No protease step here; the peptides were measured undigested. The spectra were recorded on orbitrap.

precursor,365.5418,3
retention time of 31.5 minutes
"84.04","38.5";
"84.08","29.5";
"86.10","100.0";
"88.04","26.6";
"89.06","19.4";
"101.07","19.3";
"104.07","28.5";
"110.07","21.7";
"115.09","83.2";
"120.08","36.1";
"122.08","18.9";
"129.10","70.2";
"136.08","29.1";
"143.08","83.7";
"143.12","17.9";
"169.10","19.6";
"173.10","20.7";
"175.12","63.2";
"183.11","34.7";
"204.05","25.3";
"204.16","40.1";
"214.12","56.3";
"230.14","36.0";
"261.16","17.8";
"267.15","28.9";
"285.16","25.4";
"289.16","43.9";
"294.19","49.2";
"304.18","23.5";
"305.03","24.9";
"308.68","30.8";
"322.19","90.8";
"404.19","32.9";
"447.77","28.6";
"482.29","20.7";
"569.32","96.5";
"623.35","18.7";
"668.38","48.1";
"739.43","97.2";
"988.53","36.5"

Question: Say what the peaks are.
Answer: 110.07 -> immonium H, 115.09 -> a2, 143.08 -> b2, 175.12 -> y1, 214.12 -> b3, 285.16 -> b4, 482.29 -> y4, 569.32 -> y5, 668.38 -> y6, 739.43 -> y7

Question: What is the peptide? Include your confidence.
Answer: AAAAAAVSAVHR 0.99

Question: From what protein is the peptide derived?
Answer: Zinc finger protein ZIC 2 (ZIC2, O95409), residues 465 to 476.